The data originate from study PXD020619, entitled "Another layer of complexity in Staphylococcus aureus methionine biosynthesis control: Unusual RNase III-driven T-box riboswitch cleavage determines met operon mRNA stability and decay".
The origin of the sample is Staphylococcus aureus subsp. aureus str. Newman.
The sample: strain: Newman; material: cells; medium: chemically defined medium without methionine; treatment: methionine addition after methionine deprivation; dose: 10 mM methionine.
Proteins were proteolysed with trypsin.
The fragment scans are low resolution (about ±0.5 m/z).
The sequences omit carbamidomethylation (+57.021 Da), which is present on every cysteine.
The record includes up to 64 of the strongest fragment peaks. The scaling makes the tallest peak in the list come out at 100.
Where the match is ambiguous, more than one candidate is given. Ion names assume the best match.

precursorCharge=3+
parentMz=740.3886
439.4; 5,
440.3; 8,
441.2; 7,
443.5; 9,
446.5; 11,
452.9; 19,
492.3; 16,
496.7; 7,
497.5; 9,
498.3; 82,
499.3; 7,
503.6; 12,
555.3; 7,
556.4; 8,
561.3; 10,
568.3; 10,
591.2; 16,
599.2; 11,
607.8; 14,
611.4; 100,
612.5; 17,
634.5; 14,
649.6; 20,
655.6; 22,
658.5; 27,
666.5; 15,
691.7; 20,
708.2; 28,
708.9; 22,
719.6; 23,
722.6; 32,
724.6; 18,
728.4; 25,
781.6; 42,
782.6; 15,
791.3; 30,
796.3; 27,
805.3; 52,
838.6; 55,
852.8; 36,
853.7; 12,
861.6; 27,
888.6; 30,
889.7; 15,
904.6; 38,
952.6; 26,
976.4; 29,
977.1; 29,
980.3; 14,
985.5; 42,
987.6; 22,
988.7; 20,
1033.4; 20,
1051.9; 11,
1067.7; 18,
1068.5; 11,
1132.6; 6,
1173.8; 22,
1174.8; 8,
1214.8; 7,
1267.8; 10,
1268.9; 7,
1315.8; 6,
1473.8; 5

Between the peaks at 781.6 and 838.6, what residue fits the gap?
The gap comes to 57.0. The residue that fits is glycine (G), residue mass 57.0.

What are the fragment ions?
m/z 498.3: y5
m/z 611.4: y6 +I
m/z 724.6: y7 +I
m/z 781.6: y8 +G
m/z 838.6: y9 +G
m/z 952.6: y10 +N
m/z 1067.7: y11 +D
m/z 1214.8: y12 +F
m/z 607.8: y12^2
m/z 1315.8: y13 +T
m/z 658.5: y13^2
m/z 708.2: y14^2 +V
m/z 985.5: y19^2
m/z 904.6: b8
m/z 452.9: b8^2
m/z 503.6: b9^2 +T
m/z 1267.8: b11 +FD
m/z 634.5: b11^2
m/z 691.7: b12^2 +N
m/z 805.3: b15^2 +GGI
m/z 861.6: b16^2 +I
m/z 976.4: b19^2 +GDG
m/z 1033.4: b20^2 +N
m/z 987.6: b9-H2O
m/z 499.3: y5 iso1
m/z 612.5: y6 iso1
m/z 782.6: y8 iso1
m/z 1068.5: y11 iso1
m/z 1268.9: b11 iso1

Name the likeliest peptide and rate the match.
LK[Label:13C(6)15N(2)]PEDTIVTFDNGGIIGDGNK[Label:13C(6)15N(2)] - 99%

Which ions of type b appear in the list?
b8, b9, b11, b12, b15, b16, b19 and b20.

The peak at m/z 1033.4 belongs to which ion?
m/z 1033.4 corresponds to b20^2, i.e. the first 20 residues (LKPEDTIVTFDNGGIIGDGN), charge 2+.

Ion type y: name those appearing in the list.
y5, y6, y7, y8, y9, y10, y11, y12, y13, y14 and y19.

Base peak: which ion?
Peak m/z 611.4 -> y6: the last 6 residues (IGDGNK), charge 1+.